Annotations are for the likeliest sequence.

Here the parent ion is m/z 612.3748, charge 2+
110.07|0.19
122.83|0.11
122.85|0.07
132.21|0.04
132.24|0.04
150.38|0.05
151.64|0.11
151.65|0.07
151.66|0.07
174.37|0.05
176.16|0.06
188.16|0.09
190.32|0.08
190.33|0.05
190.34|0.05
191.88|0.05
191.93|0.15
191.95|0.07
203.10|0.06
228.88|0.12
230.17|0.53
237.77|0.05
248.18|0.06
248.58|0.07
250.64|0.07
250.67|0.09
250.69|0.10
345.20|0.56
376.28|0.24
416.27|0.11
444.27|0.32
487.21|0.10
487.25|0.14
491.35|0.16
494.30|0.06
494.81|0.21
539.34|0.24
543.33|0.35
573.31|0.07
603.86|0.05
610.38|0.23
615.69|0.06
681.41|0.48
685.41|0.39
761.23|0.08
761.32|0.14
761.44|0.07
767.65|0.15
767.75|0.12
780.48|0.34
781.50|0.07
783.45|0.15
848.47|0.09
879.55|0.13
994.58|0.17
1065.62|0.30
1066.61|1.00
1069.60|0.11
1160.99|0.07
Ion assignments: y1 +K(tmt) = 376.28, y2 +Y = 539.34, y3 +A = 610.38, y4 +A = 681.41, y5 +V = 780.48, y6 +V = 879.55, b1 +(tmt)-D = 345.20, b2 +V = 444.27, b3 +V = 543.33, b5 +AA = 685.41, b6 +Y = 848.47, a2 = 416.27, precursor-NH3^2 = 603.86, tag ion = 230.17
Proposed sequence: (tmt)-DVVAAYK(tmt)
Conf.: 0.99
Chemical formula: C51[13C]8H96N10[15N]2O15
Precursor error: +1.9 ppm
Explained intensity: 44%
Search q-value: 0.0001
Protein match: Peptide chain release factor 1 (prfA, A0A180AVV9)
Observed mass: 1222.735 Da

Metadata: Source organism: Lacticaseibacillus rhamnosus. Recorded for this sample: strain: BS-Pro-8 (KCTC 15876BP); material: bacterial vesicles (extracellular vesicles and cell-derived vesicles, pooled); method: TMT 6-plex, nano-LC C18, Orbitrap Exploris 480; tmt channels: extracellular vesicles and cell-derived vesicles. Cleaved with trypsin. Fragmentation mode: HCD.